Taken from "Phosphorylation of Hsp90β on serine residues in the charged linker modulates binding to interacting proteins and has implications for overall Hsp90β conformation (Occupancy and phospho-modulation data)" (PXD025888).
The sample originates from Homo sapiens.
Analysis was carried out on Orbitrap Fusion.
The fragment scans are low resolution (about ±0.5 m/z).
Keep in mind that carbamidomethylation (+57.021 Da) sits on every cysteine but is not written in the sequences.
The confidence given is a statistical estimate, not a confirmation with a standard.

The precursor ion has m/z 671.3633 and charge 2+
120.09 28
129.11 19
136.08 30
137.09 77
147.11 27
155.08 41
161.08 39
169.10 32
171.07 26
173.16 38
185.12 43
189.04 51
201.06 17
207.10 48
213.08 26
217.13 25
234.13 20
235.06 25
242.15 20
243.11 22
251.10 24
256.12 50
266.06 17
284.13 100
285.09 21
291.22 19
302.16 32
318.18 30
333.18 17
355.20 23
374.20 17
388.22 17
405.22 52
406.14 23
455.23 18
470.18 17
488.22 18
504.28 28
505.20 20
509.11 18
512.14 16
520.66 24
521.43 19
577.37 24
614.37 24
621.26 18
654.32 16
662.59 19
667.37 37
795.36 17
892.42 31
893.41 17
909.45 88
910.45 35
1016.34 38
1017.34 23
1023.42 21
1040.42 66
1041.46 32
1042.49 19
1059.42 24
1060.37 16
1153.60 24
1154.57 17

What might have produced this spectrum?
TSLMNQYVNK[Label:13C(6)15N(2)]K[Label:13C(6)15N(2)]
Chance of being right: 0.99

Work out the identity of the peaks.
136.08	immonium Y
137.09	y(1)-18
155.08	y(1)
161.08	a(2)
171.07	b(2)-18
189.04	b(2)
284.13	b(3)-18
291.22	y(2)
302.16	b(3)
388.22	y(3)-17
405.22	y(3)
455.23	y(7)(2+)
504.28	y(4)
520.66	y(8)(2+)
577.37	y(9)(2+)
662.59	prec-18(2+)
667.37	y(5)
795.36	y(6)
909.45	y(7)
910.45	y(7) isotope
1023.42	a(9) or y(8)-17
1040.42	y(8)
1041.46	y(8) isotope
1153.60	y(9)
1154.57	y(9) isotope

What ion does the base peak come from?
m/z 284.13 is labelled b(3)-18, which refers to the first 3 residues (TSL), charge 1+ after loss of water.

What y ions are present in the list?
y1, y2, y3, y4, y5, y6, y7, y8 and y9.